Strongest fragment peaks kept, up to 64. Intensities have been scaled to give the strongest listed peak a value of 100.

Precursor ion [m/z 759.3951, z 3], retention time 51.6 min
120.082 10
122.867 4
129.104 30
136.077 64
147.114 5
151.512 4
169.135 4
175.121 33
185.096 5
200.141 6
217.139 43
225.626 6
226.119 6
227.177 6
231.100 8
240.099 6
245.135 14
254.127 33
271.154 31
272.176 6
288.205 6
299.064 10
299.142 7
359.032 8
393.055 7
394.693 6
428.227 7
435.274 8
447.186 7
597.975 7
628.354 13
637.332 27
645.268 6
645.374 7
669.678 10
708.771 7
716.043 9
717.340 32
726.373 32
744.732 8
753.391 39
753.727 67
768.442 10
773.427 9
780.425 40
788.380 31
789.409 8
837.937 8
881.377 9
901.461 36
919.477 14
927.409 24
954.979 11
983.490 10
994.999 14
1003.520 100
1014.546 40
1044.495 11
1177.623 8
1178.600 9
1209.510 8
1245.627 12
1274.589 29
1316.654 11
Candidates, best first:
- NRPSFDAILYYYQSGGRIR	low
- NRPSFDAILYYYQSGGRLR	low
Ion assignments (first sequence):
1003.52: y_17^2+
753.73: parent-17^3+
136.08: b_2^2+
780.43: y_13^2+
1014.55: b_9
753.39: parent-18^3+
901.46: b_8
254.13: b_2-17
175.12: y_1
717.34: b_6
788.38: b_7
271.15: b_2
995.00: b_17^2+
919.48: y_8-17
628.35: y_6-17
1245.63: y_10-17
954.98: y_16^2+
120.08: F immonium
773.43: y_7
837.94: y_14^2+
1177.62: b_10
645.37: y_6
394.69: b_7^2+
288.21: y_2
227.18: internal-IL
185.10: internal-PS

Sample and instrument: Sample origin: Homo sapiens. The protease here was trypsin. Ions fragmented via HCD.